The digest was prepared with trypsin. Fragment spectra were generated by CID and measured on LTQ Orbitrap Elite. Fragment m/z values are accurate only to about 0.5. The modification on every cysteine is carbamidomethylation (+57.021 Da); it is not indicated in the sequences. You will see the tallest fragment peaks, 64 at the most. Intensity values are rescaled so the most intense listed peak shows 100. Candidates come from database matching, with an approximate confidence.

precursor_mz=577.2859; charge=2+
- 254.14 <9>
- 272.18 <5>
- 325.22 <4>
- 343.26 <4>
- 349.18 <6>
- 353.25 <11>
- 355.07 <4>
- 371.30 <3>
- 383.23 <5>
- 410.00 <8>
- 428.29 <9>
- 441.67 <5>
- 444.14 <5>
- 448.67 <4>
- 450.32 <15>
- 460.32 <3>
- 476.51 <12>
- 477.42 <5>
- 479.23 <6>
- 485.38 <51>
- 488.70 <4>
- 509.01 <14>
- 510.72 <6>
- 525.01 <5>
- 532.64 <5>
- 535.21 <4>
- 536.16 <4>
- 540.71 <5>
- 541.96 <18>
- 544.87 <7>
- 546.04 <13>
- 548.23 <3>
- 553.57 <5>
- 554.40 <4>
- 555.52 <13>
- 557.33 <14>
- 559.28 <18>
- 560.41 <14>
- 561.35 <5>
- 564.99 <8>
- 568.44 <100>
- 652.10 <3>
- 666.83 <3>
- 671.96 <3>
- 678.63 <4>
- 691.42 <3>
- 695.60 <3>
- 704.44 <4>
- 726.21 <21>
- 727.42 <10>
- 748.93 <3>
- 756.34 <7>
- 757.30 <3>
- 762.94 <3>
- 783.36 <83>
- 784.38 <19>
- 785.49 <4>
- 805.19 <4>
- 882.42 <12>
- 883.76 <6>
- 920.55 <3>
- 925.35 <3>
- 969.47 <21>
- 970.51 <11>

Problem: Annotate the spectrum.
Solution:
b2-18 254.14
b2 272.18
y3 349.18
b3 428.29
y4 450.32
b4 557.33
parent-18^2 568.44
b5 704.44
y7 882.42

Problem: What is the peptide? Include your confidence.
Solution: DRREM[Oxidation]TTTK
Reliability: 95%
Close rivals: -

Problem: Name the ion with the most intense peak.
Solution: For m/z 568.44, the assignment is parent-18^2: the whole peptide after loss of water.